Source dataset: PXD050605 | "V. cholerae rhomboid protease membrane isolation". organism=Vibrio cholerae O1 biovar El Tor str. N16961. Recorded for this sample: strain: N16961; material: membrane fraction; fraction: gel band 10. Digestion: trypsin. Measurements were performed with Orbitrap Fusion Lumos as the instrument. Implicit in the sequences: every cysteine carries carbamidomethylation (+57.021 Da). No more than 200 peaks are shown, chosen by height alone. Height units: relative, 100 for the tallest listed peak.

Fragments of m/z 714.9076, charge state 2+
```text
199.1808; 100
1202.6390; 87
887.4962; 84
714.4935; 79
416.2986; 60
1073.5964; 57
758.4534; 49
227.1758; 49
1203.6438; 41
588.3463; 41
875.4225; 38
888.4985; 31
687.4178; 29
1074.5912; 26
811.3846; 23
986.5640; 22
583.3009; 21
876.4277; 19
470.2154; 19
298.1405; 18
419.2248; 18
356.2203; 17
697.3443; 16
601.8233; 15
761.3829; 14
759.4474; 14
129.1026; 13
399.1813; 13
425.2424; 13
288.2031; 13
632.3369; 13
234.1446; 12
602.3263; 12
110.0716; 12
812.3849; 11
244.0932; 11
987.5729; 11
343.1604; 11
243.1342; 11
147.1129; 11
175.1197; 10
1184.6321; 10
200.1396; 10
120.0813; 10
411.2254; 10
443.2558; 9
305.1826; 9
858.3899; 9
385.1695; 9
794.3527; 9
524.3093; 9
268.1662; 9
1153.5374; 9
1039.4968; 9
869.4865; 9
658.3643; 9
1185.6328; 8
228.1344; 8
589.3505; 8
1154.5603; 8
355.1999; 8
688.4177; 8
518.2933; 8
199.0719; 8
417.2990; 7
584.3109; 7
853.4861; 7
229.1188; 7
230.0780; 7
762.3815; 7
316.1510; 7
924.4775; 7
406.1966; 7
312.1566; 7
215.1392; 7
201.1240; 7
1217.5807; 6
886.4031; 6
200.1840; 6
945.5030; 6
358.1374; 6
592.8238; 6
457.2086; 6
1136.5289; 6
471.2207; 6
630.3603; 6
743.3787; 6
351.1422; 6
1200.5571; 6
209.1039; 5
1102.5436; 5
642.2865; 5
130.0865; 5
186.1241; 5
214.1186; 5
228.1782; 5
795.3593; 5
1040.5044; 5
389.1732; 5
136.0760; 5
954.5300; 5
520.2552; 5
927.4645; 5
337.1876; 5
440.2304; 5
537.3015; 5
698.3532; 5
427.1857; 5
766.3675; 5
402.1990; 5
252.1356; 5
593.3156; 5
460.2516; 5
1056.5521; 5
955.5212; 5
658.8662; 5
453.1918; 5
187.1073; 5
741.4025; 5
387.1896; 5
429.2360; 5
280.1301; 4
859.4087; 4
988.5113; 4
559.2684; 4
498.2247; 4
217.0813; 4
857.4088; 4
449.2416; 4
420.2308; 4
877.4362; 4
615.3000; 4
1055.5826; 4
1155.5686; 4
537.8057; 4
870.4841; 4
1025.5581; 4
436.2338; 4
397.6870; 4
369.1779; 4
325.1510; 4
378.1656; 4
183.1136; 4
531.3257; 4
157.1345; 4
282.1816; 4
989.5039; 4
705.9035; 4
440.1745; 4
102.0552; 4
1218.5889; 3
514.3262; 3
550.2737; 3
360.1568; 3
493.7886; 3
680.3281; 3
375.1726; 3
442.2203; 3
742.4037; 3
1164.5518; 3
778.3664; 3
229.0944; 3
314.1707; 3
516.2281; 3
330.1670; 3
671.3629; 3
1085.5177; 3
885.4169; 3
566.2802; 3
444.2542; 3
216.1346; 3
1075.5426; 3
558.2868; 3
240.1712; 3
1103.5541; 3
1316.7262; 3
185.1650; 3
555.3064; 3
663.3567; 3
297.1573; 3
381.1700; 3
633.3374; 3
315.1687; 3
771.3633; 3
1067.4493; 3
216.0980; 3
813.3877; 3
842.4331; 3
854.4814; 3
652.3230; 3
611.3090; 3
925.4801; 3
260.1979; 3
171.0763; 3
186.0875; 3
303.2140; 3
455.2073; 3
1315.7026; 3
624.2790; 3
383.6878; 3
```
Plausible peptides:
#1 LIESVEAVGDLRK (prob. 0.99)
Monoisotopic mass: 1427.7984 Da
Matched intensity: 52%
Bonds covered: 12 of 12
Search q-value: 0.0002
Protein match: Methyl-accepting chemotaxis protein (VC_1898, Q9KQV0)
Position in protein: 485-497
Ions assigned: 102.06: immonium E, 129.10: y1-H2O, 130.09: y1-NH3, 147.11: y1, 187.11: int. SV, 199.07: int. ES-H2O, 199.18: a2, 200.18: a2 isotope, 201.12: int. VE-CO, 215.14: int. IE-CO, 217.08: int. ES, 227.18: b2, 228.13: int. AVG, 228.18: b2 isotope, 229.12: int. VE, 243.13: int. IE, 298.14: int. ESV-H2O, 303.21: y2, 312.16: int. IES-H2O, 316.15: int. ESV, 330.17: int. IES, 343.16: int. AVGD, 356.22: b3, 387.19: int. SVEA, 416.30: y3, 417.30: y3 isotope, 425.24: b4-H2O, 429.24: int. IESV, 493.79: y9 2+, 524.31: b5-H2O, 531.33: y4, 537.30: y10 2+, 537.81: y10 2+ isotope, 588.35: y5, 589.35: y5 isotope, 592.82: y11-H2O 2+, 593.32: y11-NH3 2+, 601.82: y11 2+, 602.33: y11 2+ isotope, 658.36: y12 2+, 658.87: y12 2+ isotope, 671.36: b6, 687.42: y6, 688.42: y6 isotope, 705.90: precursor-H2O 2+, 758.45: y7, 869.49: y8-H2O, 870.48: y8-H2O isotope, 887.50: y8, 888.50: y8 isotope, 986.56: y9, 987.57: y9 isotope, 1055.58: y10-H2O, 1073.60: y10, 1074.59: y10 isotope, 1184.63: y11-H2O, 1185.63: y11-H2O isotope, 1202.64: y11, 1203.64: y11 isotope
Likely interfering peptide: FNHAINNLDNINENVNASK [z=3] - 234.14: y2, 305.18: y3, 399.18: b3, 419.22: y4, 470.22: b4, 518.29: y5, 583.30: b5, 632.34: y6, 697.34: b6, 761.38: y7, 811.38: b7, 875.42: y8, 988.51: y9, 1039.50: b9, 1102.54: y10, 1153.54: b10, 1217.58: y11